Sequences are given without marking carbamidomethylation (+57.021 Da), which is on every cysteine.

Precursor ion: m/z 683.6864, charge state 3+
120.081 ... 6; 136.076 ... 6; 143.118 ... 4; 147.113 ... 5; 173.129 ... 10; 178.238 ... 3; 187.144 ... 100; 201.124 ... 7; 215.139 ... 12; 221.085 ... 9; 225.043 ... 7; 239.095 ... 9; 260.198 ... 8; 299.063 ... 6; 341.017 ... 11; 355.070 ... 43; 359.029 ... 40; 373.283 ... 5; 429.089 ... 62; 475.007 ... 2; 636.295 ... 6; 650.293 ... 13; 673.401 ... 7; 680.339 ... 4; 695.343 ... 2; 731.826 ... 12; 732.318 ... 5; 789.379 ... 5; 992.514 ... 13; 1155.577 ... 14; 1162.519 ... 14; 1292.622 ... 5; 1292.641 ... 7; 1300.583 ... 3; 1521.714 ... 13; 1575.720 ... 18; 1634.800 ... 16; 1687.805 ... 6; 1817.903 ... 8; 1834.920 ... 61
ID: TISLINDHYGFDHYLLK (0.99)
Formula: C96H141N23O27; Monoisotopic mass: 2048.0367 Da; Precursor mass error: +0.3 ppm; Matched intensity: 51%; Cleavages seen: 10 of 16; Neutral mass: 2048.037 Da
Annotation: y1+ 147.113, y2+ 260.198, y3+ 373.283, y3++ 187.144, y5+ 673.401, y8+ 992.514, y9+ 1155.577, y10+ 1292.641, y12+ 1521.714, y13+ 1634.800, y15+ 1834.920, b2+ 215.139, y11-H2O++ 695.343, y15-NH3+ 1817.903, IS-CO internal 173.129, IS internal 201.124, imm(F) 120.081, imm(Y) 136.076

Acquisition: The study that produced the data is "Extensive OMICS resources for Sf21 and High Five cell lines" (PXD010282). The study covers Spodoptera frugiperda and Trichoplusia ni. Sample conditions: strain: High Five; material: cells; extract: tryptic peptides, high pH reversed-phase prefractionated; method: MaxQuant Andromeda peak list, HCD FTMS. The peptides result from digestion with trypsin. Peaks come from MaxQuant's processed lists, in which most multiply charged fragments are given as 1+.